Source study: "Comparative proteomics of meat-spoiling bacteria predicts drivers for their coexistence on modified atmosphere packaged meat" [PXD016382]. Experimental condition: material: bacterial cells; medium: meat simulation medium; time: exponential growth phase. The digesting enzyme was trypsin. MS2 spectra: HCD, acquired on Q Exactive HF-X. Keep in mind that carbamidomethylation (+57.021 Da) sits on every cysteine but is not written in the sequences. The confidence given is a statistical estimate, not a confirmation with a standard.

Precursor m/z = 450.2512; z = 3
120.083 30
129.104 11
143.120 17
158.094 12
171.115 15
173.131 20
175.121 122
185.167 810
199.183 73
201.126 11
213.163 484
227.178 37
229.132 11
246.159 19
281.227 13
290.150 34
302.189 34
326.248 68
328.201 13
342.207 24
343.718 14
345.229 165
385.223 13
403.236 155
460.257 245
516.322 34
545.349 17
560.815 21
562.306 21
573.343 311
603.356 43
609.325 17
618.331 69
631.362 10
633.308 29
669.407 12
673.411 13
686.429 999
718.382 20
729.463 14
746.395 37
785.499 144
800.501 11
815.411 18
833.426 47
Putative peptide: IDRVFDSLLDR
How sure: high
PTMs: none; Chemical formula: C59H97N17O19; Mass error: +12.7 ppm; Share of listed intensity explained: 16%; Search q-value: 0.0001
Marked peaks:
120.083 30 imm F
129.104 11 ?
143.120 17 ?
158.094 12 y(1)-NH3
171.115 15 ?
173.131 20 ?
175.121 122 y(1)
185.167 810 ?
199.183 73 ?
201.126 11 a(2)
213.163 484 ?
227.178 37 ?
229.132 11 ?
246.159 19 ?
281.227 13 ?
290.150 34 y(2)
302.189 34 ?
326.248 68 ?
328.201 13 ?
342.207 24 ?
343.718 14 ?
345.229 165 ?
385.223 13 b(3)
403.236 155 y(3)
460.257 245 ?
516.322 34 y(4)
545.349 17 ?
560.815 21 y(9)++
562.306 21 ?
573.343 311 ?
603.356 43 y(5)
609.325 17 y(10)-H2O++
618.331 69 y(10)++
631.362 10 b(5)
633.308 29 ?
669.407 12 ?
673.411 13 ?
686.429 999 ?
718.382 20 y(6)
729.463 14 ?
746.395 37 b(6)
785.499 144 ?
800.501 11 ?
815.411 18 b(7)-H2O
833.426 47 b(7)